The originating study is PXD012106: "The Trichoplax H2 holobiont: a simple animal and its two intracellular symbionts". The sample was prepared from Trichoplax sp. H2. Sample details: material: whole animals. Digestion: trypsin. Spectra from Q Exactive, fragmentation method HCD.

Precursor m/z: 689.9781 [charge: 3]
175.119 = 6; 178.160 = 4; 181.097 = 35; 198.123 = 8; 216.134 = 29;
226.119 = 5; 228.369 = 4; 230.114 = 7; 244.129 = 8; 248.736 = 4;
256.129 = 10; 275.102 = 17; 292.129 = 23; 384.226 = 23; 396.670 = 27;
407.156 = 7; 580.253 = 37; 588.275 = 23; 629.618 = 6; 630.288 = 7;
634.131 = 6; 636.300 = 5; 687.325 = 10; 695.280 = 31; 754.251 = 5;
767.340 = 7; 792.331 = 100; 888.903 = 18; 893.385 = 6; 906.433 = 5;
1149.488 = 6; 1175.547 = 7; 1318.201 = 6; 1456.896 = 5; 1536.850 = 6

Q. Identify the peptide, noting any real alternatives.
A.
  YQDKC(+57.02)PTPASKPDGTSC(+57.02)R | confident, 99%

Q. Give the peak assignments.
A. 175.119 y1+; 198.123 int. SK-H2O; 216.134 int. SK; 244.129 int. DK; 256.129 int. PAS; 275.102 b2-NH3+; 292.129 b2+; 384.226 int. PASK; 396.670 b6++; 407.156 b3+; 580.253 y5+; 588.275 y11++; 630.288 b11-NH3++; 687.325 b12++; 695.280 b5+; 767.340 y14++; 792.331 b6+; 888.903 y16++; 893.385 b7+; 1175.547 y11+

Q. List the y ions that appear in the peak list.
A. y1, y5, y11, y14 and y16.

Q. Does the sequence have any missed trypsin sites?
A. Cleavage was missed after K4, for a total of 1.

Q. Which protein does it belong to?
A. ADAM10 endopeptidase (TRIADDRAFT_19354, B3RJM6, Trichoplax adhaerens), residues 556 to 573.